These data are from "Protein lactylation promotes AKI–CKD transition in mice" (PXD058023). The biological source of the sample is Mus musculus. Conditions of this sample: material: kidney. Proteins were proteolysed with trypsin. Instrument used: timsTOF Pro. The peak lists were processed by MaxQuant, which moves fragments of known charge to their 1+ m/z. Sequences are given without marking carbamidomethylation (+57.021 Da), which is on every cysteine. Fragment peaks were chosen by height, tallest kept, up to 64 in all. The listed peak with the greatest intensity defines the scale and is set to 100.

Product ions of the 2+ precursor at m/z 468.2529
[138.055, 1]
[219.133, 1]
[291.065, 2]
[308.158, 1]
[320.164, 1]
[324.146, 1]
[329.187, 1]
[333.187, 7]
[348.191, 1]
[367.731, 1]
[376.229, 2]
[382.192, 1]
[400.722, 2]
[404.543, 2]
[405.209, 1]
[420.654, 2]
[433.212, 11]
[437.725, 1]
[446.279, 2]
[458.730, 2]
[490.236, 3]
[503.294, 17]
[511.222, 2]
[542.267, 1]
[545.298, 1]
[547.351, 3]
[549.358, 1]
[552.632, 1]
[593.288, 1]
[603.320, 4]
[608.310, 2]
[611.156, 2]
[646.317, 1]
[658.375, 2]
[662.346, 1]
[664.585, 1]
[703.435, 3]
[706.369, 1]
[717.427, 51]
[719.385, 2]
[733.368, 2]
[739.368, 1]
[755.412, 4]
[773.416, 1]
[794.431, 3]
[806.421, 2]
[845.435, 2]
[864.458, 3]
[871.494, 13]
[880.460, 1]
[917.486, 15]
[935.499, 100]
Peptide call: AM[+15.9949]K[+86.0368]GLGTR
Reliability: 0.90
Next best: -
PTMs: oxidation on M2 and hydroxyisobutyrylation on K3 | Molecular formula: C38H70N12O13S | Explained intensity: 68% | Backbone bonds with an ion: 5 of 7 | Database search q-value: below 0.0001 | Observed mass: 934.491 Da | Stretches of unproven order: G6-R8
Labelled peaks: 333.187 is y3+; 405.209 is a3+; 433.212 is b3+; 446.279 is y4+; 490.236 is b4+; 503.294 is y5+; 603.320 is b5+; 717.427 is y6+; 864.458 is y7+; 935.499 is parent+